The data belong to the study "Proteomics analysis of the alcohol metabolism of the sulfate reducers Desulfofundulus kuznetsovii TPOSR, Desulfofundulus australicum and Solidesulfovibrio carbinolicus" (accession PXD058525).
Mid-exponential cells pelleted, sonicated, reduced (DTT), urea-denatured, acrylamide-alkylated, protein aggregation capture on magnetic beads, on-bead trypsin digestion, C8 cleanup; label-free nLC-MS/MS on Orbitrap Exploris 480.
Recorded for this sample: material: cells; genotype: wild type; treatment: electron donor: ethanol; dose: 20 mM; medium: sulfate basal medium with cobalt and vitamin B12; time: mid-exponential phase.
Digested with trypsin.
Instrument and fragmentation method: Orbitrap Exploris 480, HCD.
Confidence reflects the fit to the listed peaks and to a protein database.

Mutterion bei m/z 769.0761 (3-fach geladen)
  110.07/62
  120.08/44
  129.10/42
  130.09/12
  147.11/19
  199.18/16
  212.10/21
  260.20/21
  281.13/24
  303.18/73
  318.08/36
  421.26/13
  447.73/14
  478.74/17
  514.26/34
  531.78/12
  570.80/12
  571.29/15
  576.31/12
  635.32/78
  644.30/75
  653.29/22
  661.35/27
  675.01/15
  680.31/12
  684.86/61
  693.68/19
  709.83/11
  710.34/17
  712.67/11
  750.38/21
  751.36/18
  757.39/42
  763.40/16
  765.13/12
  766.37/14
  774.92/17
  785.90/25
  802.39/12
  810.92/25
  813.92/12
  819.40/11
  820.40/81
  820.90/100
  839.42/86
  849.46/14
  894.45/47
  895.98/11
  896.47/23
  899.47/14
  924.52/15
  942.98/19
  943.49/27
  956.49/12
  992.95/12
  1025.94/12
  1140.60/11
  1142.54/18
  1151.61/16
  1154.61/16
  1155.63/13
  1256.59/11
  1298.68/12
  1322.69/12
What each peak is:
y5	644.30
y2	303.18
imm H	110.07
y7	894.45
imm F	120.08
y6	757.39
y17++ isotope	943.49
y19+++	693.68
y17++	942.98
b15++	774.92
y9	1154.61
a2	199.18
b12	1151.61
precursor-NH3+++	763.40
y7++	447.73
y16++	899.47
b4	421.26
b13	1298.68
b12++	576.31
b11-H2O++	531.78
Rank 1: ILGHSTADLTAAFLHLPEDQR (prob. 90%)
PTMs: none
Chemical formula: C102H161N29O32
Error: +8.8 ppm
Share of listed intensity explained: 34%
Bonds covered: 9 of 20
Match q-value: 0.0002
Observed mass: 2304.206 Da